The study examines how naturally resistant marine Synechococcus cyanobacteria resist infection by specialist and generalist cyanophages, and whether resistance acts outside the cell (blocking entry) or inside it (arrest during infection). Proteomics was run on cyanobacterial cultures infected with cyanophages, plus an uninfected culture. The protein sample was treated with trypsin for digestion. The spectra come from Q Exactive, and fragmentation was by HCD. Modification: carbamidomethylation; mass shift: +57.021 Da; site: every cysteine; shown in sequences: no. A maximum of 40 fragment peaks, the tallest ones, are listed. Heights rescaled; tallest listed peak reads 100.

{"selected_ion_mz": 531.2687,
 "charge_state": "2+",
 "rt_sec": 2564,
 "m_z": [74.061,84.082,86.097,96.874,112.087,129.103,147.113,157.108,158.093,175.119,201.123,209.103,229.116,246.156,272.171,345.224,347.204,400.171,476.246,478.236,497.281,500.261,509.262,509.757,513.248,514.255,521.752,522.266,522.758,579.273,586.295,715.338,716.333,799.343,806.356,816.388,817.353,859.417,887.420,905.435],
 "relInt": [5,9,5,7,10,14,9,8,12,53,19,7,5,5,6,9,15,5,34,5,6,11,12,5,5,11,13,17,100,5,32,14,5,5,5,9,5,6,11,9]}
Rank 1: RVQSDETAR (confident, 99%)
Modifications: none
Molecular formula: C41H72N16O17
Calculated monoisotopic mass: 1060.5261 Da
Bonds covered: 6 of 8
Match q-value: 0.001
Identified fragments:
  74.061 imm. T
  112.087 imm. R-NH3
  157.108 y1-H2O
  158.093 y1-NH3
  175.119 y1
  246.156 y2
  347.204 y3
  476.246 y4
  522.266 precursor-H2O 2+
  522.758 precursor-NH3 2+
  586.295 b5
  715.338 b6
  806.356 y7
  816.388 b7
  887.420 b8
  905.435 y8